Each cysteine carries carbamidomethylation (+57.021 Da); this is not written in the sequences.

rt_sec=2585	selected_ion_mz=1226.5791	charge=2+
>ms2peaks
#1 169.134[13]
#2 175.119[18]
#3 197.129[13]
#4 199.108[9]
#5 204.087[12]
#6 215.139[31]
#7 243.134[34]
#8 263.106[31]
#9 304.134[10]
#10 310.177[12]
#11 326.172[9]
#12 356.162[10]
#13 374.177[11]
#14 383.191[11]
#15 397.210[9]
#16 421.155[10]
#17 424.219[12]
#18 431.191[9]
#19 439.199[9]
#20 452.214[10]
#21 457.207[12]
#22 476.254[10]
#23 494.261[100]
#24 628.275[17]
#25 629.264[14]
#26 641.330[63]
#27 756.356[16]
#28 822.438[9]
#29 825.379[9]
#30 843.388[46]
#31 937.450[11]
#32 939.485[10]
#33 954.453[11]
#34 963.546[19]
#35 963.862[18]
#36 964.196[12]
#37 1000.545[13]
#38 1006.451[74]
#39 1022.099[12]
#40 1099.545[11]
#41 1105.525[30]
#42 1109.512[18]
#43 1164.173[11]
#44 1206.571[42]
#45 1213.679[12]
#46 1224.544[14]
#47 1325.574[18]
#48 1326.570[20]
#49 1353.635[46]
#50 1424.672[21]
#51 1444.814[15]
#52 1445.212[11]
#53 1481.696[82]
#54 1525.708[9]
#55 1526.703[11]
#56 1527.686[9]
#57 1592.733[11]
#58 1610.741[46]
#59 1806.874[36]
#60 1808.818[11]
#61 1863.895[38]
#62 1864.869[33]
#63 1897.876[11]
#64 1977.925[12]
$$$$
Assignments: 310.18 is y2 +YK, 397.21 is y3 +S, 494.26 is y4 +P, 641.33 is y5 +F, 756.36 is y6 +D, 843.39 is y7 +S, 1006.45 is y8 +Y, 1105.53 is y9 +V, 1206.57 is y10 +T, 1353.64 is y11 +F, 1424.67 is y12 +A, 1481.70 is y13 +G, 1610.74 is y14 +E, 1806.87 is y16 +PV, 1863.90 is y17 +G, 1977.93 is y18 +N, 243.13 is b2 +EI, 374.18 is b3 +M, 476.25 is y4-H2O, 356.16 is b3-H2O, 457.21 is b4-H2O, 628.28 is b6-H2O, 629.26 is b6-NH3, 825.38 is b8-NH3, 1592.73 is b15-NH3, 215.14 is a2, 169.13 is int(PV-CO), 197.13 is int(PV), 326.17 is int(PVE), 383.19 is int(GPVE)
Top hit: EIMTNGPVEGAFTVYSDFPSYK [probable]
Matched intensity: 66%
Bond coverage: 18 of 21

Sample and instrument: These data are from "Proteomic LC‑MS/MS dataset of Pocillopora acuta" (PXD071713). The sample is from Pocillopora acuta. Experimental condition: material: whole larvae (pool of 10); time: stage 4 settler. The proteins were cleaved with trypsin. Data were collected with HCD fragmentation on Q Exactive HF.